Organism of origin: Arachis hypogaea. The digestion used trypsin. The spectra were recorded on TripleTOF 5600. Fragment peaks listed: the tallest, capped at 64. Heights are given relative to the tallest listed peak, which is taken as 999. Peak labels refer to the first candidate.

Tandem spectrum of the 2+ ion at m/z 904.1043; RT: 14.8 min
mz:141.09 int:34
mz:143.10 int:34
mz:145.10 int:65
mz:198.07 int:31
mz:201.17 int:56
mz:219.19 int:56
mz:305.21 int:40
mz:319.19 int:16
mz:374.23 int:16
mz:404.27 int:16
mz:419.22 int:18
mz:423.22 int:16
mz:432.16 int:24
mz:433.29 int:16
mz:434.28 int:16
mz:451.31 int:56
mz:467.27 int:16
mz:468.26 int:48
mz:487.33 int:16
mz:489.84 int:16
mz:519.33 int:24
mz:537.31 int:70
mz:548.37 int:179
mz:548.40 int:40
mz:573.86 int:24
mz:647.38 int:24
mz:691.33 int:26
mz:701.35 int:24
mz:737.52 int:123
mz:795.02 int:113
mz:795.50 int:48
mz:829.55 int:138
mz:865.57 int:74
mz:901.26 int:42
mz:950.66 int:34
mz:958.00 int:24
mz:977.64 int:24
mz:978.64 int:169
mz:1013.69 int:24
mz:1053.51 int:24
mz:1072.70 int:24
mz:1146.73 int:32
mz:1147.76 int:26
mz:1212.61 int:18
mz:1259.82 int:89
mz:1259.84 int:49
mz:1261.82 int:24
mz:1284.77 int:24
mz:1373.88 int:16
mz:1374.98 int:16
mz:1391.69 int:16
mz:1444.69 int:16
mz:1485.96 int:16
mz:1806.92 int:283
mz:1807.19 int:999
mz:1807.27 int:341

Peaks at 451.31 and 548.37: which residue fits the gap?
The difference is 97.06, which corresponds to proline (P), residue mass 97.05.

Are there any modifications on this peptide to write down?
Yes, modified as follows: an iTRAQ 8-plex tag on the N-terminus, an iTRAQ 8-plex tag on K1 and an iTRAQ 8-plex tag on K9.

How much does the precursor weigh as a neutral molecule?
1806.194 Da; that is (m/z − 1.00728) times 2.

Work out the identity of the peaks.
ion	m/z
y1 +K(itraq8)	451.31
y2 +P	548.37
y5 +PAL	829.55
b1 +(itraq8)-K(itraq8)	737.52
b3 +GA	865.57
b4 +I	978.64
b4++	489.84
b6 +PA	1146.73
b7 +L	1259.84
y1-NH3	434.28
parent	1807.19
tag ion	305.21

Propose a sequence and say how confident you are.
(itraq8)-K(itraq8)GAIPALPK(itraq8)
P(correct): 99%

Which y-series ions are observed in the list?
y1, y2 and y5.

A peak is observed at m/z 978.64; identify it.
m/z 978.64 is labelled b4, which refers to the first 4 residues (KGAI), charge 1+.

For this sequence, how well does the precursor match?
Referenced to the computed m/z of 904.1002, the error is +4.5 ppm.

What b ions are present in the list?
b1, b3, b4, b6 and b7.